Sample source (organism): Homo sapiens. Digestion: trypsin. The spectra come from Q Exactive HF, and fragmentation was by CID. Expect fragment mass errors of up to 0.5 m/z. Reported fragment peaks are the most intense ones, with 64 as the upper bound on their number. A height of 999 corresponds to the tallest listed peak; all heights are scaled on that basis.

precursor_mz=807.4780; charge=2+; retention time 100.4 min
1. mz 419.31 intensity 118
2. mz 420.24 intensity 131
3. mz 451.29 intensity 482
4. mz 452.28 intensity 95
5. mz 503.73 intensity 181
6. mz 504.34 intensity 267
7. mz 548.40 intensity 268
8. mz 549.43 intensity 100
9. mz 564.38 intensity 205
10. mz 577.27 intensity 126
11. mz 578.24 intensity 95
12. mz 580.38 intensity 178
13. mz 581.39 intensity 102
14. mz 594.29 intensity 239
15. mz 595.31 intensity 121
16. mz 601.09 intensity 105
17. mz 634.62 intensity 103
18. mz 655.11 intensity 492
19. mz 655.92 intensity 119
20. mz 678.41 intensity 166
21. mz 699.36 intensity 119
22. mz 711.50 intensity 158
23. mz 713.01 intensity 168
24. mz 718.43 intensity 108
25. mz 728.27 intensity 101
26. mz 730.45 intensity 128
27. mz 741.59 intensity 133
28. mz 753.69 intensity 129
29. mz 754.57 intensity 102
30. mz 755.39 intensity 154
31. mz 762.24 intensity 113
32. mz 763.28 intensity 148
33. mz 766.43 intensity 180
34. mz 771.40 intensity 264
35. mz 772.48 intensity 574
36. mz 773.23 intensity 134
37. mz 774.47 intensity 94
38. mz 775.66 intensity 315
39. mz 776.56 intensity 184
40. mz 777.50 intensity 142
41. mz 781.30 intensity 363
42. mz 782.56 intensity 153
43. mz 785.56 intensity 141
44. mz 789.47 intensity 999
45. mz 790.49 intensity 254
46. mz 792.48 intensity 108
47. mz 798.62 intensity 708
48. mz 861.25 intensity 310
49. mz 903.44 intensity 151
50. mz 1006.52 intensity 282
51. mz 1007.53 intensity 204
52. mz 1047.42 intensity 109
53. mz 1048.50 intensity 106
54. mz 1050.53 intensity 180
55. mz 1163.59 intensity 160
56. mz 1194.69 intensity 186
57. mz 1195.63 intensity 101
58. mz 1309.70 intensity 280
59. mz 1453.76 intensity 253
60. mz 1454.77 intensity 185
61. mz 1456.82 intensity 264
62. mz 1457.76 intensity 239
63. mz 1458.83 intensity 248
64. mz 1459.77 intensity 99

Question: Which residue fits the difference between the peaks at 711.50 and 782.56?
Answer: A gap of 71.06 fits alanine (A), residue mass 71.04.

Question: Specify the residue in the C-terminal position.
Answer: It is lysine (K).

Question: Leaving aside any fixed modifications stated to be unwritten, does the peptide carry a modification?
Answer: Yes, the peptide bears a TMTpro tag on the N-terminus and a TMTpro tag on K9.

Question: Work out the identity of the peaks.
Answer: b1 (420.24), y1 (451.29), y1 13C (452.28), y2 (564.38), y3 (711.50), b4 (718.43), y4 (782.56), parent-H2O(2+) (798.62), b6 (903.44), b7 (1050.53), b8 (1163.59), y8 (1194.69), y8 13C (1195.63)

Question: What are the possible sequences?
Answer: [+304.2071]-DGIQNAFLK[+304.2071]
Confidence in the match: confident